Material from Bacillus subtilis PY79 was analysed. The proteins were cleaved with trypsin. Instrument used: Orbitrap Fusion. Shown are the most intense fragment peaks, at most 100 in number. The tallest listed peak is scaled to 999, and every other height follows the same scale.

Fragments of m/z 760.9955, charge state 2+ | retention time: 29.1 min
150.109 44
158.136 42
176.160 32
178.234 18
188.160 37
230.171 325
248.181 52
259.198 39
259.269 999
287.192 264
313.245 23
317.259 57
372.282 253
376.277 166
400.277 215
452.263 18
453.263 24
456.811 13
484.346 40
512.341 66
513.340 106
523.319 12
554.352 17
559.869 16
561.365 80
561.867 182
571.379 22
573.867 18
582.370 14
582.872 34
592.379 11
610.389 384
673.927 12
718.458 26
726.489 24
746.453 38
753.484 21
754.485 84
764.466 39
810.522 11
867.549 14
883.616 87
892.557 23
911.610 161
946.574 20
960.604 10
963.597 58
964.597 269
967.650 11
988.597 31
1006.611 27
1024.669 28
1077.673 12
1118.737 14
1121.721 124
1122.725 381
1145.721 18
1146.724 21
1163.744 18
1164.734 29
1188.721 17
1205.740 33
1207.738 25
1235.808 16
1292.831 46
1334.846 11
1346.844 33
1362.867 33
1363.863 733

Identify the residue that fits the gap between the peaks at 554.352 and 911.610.
The spacing of 357.258 matches lysine (K) with a TMT 6/10/11-plex tag, whose residue mass is 357.258.

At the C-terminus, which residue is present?
K, that is, lysine.

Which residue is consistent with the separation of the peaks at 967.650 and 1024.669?
gap=57.019; residue=glycine (G); residue mass=57.021

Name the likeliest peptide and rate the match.
[TMT6plex]-GIPGK[TMT6plex]PHK[TMT6plex] - very strong

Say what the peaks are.
230.171 whole tag
259.198 a1
287.192 b1
372.282 a2
376.277 y1
400.277 b2
512.341 internal PGK[TMT6plex]
513.340 y2
554.352 b4
561.365 y6++
592.379 y3-H2O
610.389 y3
746.453 internal PGK[TMT6plex]PH
883.616 a5
911.610 b5
967.650 y4
1024.669 y5
1121.721 y6
1145.721 b7
1146.724 b7 iso1